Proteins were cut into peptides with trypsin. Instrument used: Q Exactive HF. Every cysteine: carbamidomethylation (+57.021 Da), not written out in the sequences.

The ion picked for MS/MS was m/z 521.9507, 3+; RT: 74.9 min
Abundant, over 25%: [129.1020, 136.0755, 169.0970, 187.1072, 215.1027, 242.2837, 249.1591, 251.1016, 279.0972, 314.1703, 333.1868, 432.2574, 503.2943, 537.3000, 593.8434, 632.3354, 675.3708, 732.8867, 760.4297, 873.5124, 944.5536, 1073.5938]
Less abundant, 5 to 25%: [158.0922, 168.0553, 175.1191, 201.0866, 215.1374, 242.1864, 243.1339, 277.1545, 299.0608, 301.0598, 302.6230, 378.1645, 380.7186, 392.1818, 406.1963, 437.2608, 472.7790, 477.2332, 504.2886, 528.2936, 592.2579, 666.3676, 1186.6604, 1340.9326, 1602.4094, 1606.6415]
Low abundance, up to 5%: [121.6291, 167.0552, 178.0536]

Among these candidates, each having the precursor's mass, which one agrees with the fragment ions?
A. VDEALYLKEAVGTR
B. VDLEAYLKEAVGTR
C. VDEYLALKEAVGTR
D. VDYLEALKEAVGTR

D fits best. Matched b and y ions stand at 12 for A, 12 for B, 14 for C and 19 for D.

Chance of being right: 0.99
Labelled peaks: {"imm. Y": 136.08, "y1-17": 158.09, "y1": 175.12, "a2": 187.11, "internal-EA": 201.09, "b2": 215.10, "internal-LE-28": 215.14, "internal-LK": 242.19, "internal-LE": 243.13, "internal-YL-28": 249.16, "internal-DY-28": 251.10, "internal-YL": 277.15, "internal-DY": 279.10, "internal-LEA": 314.17, "y3": 333.19, "b3": 378.16, "y7(2+)": 380.72, "internal-DYL": 392.18, "internal-YLE": 406.20, "y4": 432.26, "y8(2+)": 437.26, "y9(2+)": 472.78, "internal-YLEA": 477.23, "y5": 503.29, "y10-18(2+)": 528.29, "y10(2+)": 537.30, "y11(2+)": 593.84, "y6": 632.34, "y12-18(2+)": 666.37, "y12(2+)": 675.37, "y13(2+)": 732.89, "y7": 760.43, "y8": 873.51, "y9": 944.55, "y10": 1073.59, "y11": 1186.66}